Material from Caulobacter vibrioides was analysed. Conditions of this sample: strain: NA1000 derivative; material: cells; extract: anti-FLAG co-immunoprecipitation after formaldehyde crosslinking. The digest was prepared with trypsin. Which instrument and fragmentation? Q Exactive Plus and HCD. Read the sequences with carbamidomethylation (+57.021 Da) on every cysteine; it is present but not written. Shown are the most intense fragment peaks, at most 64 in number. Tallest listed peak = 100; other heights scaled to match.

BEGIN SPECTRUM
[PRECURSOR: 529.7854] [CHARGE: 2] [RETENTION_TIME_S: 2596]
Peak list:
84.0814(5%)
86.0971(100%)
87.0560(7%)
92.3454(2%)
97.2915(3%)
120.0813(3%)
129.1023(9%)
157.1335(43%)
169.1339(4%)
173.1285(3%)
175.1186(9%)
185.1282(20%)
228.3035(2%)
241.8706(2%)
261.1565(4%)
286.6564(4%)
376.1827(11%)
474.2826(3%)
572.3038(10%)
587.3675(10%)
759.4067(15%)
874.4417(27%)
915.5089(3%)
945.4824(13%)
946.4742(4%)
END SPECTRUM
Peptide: LADGDLIWR (prob. 99%)
Modified residues: none | Intensity explained: 76% | Protein's organism: Caulobacter vibrioides | Measured neutral mass: 1057.556 Da
Identified fragments:
y1 175.1186
y3 474.2826
y4 587.3675
y6 759.4067
y7 874.4417
y8 945.4824
b2 185.1282
a2 157.1335
imm L/I 86.0971